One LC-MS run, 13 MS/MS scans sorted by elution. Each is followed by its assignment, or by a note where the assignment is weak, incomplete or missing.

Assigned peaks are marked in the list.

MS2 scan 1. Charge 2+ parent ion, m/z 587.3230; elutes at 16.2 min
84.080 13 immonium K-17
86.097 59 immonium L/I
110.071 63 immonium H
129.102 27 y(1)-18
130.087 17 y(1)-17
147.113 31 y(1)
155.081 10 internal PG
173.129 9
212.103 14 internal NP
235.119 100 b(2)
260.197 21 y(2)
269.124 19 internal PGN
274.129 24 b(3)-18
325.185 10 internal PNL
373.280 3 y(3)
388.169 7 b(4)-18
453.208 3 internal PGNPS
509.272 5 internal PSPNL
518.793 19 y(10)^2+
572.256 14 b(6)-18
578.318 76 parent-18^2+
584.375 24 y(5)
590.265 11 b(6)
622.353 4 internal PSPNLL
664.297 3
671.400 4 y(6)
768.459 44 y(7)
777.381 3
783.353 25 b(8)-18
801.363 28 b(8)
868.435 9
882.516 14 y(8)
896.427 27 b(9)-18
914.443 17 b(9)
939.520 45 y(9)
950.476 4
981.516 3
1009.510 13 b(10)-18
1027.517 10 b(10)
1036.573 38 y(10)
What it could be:
1. HPGNPSPNLLK	0.99
Monoisotopic mass: 1172.6302 Da
Stretches of unproven order: P7-N8

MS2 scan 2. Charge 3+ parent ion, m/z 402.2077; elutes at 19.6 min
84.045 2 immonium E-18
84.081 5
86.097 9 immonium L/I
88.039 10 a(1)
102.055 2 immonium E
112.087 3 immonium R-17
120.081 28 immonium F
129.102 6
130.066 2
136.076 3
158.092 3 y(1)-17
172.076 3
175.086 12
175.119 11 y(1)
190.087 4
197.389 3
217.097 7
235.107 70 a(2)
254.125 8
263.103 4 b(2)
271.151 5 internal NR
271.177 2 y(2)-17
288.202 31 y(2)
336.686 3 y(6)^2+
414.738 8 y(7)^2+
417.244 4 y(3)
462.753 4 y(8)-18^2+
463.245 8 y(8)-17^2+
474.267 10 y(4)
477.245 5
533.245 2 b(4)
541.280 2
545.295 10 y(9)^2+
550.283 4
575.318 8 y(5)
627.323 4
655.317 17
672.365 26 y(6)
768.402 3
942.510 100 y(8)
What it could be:
1. DFNRPTGELR	0.99
Monoisotopic mass: 1203.5996 Da
Stretches of unproven order: none

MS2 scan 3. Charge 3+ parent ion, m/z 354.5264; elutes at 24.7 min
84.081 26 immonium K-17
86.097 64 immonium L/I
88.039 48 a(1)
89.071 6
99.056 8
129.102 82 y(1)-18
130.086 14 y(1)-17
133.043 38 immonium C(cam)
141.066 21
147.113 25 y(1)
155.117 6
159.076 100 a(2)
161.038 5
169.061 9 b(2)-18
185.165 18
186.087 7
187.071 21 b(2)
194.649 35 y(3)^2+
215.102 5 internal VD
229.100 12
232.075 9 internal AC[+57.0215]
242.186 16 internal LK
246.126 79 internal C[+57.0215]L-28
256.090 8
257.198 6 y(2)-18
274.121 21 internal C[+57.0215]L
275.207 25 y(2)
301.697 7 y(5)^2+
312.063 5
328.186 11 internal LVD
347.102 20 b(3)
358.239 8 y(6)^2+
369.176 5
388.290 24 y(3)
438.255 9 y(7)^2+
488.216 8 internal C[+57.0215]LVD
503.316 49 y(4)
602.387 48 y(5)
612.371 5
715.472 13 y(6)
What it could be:
1. DAC[+57.0215]LVDLKK	0.99
Monoisotopic mass: 1060.5587 Da
Stretches of unproven order: D1-A2

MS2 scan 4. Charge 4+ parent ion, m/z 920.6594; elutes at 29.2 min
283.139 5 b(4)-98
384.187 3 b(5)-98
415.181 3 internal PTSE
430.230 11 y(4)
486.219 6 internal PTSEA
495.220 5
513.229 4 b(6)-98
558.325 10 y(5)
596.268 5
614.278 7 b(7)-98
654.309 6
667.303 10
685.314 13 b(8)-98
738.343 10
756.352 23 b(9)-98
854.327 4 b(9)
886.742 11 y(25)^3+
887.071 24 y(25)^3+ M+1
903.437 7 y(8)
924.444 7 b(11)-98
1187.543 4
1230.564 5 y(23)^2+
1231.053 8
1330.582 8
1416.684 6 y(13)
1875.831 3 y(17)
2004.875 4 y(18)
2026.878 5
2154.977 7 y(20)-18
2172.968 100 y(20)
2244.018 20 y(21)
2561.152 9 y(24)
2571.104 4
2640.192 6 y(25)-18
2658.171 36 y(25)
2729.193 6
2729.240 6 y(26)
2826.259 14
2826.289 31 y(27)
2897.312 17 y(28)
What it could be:
1. AAS[+79.9663]ATETAAPAPTSEAPAEQESDKAAQDTEDKPADK	0.70
2. AASAT[+79.9663]ETAAPAPTSEAPAEQESDKAAQDTEDKPADK	0.15
3. AASATET[+79.9663]AAPAPTSEAPAEQESDKAAQDTEDKPADK	0.05

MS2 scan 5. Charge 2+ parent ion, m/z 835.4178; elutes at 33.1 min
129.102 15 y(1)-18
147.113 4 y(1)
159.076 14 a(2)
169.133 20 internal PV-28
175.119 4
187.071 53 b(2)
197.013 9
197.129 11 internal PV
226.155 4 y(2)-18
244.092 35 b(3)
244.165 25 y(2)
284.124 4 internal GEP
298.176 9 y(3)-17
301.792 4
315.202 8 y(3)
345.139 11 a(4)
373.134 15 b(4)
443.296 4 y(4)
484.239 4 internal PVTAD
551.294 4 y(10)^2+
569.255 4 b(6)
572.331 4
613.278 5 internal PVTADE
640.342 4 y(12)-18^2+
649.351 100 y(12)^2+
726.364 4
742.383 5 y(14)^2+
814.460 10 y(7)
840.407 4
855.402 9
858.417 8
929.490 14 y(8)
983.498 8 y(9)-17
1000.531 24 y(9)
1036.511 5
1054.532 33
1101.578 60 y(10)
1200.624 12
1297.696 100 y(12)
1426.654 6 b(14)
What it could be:
1. DAGEPVTADEIEKAPK	0.99
Monoisotopic mass: 1668.8206 Da
Stretches of unproven order: D1-A2, P5-V6, E10-E12

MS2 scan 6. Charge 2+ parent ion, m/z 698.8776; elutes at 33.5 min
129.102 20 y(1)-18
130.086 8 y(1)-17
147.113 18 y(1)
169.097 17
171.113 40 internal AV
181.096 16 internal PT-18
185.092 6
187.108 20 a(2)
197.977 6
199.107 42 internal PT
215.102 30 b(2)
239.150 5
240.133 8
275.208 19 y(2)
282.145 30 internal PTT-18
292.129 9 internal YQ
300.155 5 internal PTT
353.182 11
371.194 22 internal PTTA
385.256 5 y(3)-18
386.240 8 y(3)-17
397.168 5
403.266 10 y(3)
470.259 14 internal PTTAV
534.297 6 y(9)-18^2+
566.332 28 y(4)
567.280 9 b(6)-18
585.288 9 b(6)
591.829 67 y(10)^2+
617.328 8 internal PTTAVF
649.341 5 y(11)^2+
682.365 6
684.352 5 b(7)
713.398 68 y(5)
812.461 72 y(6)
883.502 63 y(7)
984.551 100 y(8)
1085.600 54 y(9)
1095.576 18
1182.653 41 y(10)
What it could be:
1. VDPTTAVFYQKK	0.99
Monoisotopic mass: 1395.7398 Da
Stretches of unproven order: none

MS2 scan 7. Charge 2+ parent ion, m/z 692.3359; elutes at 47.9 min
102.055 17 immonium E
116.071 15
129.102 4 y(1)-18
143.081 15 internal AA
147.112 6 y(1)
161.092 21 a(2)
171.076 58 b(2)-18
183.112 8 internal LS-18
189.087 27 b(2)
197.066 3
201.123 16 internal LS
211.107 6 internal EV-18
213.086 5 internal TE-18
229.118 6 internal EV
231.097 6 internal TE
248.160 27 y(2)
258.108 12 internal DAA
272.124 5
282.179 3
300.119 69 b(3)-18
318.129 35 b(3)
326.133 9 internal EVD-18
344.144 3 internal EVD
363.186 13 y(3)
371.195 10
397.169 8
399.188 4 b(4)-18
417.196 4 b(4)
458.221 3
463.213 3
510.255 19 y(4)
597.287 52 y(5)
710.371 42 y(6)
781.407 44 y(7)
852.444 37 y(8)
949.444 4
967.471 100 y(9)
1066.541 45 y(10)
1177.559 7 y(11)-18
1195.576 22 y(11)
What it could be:
1. STEVDAALSFDTK	0.99
Monoisotopic mass: 1382.6565 Da
Stretches of unproven order: S1-T2

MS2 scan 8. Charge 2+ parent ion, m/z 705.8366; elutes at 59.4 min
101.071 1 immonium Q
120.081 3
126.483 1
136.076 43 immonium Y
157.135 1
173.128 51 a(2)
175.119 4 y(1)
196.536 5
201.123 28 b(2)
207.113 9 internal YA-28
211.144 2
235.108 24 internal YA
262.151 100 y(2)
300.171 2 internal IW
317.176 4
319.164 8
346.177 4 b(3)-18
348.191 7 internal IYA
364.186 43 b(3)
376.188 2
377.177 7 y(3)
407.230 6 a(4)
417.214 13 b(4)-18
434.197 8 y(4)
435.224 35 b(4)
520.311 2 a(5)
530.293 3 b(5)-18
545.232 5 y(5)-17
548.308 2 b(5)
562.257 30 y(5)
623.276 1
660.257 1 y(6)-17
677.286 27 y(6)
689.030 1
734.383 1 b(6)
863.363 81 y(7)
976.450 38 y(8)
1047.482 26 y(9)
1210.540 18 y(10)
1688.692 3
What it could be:
1. SIYAIWDQGN[+0.9840]SR	0.99
Monoisotopic mass: 1409.6575 Da
Stretches of unproven order: S1-I2

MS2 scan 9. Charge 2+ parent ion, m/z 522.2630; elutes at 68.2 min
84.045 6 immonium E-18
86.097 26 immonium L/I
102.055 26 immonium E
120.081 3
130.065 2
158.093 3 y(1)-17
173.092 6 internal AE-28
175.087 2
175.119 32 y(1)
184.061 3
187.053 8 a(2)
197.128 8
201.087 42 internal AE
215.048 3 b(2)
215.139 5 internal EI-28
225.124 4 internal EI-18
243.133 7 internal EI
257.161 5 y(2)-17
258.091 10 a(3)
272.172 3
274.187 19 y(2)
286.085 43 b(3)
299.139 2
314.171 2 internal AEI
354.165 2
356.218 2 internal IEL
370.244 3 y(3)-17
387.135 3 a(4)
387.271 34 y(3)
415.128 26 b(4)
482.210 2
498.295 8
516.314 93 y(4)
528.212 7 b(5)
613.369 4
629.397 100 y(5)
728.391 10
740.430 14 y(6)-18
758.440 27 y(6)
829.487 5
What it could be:
1. C[+39.9949]AAEIELVR	0.75
2. something unlisted	0.25

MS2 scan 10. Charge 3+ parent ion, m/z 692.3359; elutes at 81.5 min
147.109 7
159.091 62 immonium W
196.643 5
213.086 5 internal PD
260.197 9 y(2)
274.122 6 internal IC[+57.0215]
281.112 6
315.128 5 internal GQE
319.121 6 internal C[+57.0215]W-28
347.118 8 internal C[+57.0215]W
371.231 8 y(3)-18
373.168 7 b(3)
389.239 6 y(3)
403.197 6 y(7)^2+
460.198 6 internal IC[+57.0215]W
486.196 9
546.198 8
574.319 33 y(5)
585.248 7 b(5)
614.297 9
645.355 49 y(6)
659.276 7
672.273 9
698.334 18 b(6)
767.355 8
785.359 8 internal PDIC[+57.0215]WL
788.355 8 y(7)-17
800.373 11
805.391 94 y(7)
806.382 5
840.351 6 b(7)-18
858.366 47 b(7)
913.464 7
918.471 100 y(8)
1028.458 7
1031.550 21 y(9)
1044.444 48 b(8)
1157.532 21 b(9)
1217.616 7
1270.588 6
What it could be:
1. DEKPDIC[+57.0215]WLLC[+57.0215]AGQELK	0.99
Monoisotopic mass: 2073.9863 Da
Stretches of unproven order: D1-K3, P4-D5, G13-Q14, L16-K17

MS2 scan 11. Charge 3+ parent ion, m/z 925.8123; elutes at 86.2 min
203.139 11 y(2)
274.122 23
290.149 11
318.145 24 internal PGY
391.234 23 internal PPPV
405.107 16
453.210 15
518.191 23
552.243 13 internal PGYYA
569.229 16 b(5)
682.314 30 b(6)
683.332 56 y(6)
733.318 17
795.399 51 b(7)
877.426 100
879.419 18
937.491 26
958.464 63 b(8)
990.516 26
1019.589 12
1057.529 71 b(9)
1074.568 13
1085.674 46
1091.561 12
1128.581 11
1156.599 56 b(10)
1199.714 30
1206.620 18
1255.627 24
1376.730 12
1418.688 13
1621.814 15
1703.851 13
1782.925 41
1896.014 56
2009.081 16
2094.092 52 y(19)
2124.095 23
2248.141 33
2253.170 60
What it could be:
1. DTTHNLLYVVPTNPHPPPVPGYYAL	0.90
Monoisotopic mass: 2774.4068 Da
Stretches of unproven order: D1-N5, P11-V19, P20-Y23, A24-L25

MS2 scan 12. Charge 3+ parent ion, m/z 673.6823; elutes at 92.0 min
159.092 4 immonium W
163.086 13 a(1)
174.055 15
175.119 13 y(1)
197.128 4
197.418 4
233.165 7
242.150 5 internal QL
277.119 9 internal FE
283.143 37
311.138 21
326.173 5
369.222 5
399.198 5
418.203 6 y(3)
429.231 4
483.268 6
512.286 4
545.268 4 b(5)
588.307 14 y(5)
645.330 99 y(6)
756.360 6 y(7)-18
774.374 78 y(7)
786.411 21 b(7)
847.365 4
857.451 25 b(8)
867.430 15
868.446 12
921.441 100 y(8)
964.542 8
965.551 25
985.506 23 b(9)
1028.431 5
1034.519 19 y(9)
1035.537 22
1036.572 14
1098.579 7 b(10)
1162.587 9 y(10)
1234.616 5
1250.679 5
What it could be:
1. W[+3.9949]PASVQLAQLFEGGLNER	0.85
2. something unlisted	0.15
Monoisotopic mass: 2018.0221 Da
Stretches of unproven order: W1-V5, Q6-L7, G14-L15, N16-E17

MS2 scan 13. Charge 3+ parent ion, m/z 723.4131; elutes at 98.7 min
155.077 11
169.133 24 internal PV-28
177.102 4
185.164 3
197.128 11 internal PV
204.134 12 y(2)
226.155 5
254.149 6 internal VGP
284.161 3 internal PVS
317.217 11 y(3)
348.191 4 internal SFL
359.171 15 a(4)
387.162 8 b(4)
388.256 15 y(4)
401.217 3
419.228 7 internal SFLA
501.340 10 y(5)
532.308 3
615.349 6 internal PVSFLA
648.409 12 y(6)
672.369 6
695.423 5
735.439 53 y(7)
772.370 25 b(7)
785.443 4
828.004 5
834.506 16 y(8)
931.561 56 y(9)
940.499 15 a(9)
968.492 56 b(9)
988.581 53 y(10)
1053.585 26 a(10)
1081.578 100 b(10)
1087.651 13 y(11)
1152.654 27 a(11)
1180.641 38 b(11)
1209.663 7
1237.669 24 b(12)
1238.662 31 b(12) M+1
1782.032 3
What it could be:
1. [-18.0106]-EAGFQTRPVLVGPVSFLALGK	0.70
2. something unlisted	0.30

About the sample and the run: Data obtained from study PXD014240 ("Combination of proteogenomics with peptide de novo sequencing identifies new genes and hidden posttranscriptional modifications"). The biological source of the sample is Sordaria macrospora. Mycelium ground in liquid nitrogen, buffer extraction, ethanol precipitation, trypsin or GluC digestion; fractionated peptides on Ultimate 3000 nanoLC with Q Exactive HF, or unfractionated on Orbitrap Fusion Lumos for label-free quantification and PRM; PEAKS searches. Sample conditions: strain: R19027 (wild type); genotype: wild type; genome: PRJNA391581; material: mycelium; time: 7 days; medium: BMM liquid medium; method: trypsin digestion, pH 8. Proteolysis was carried out with trypsin.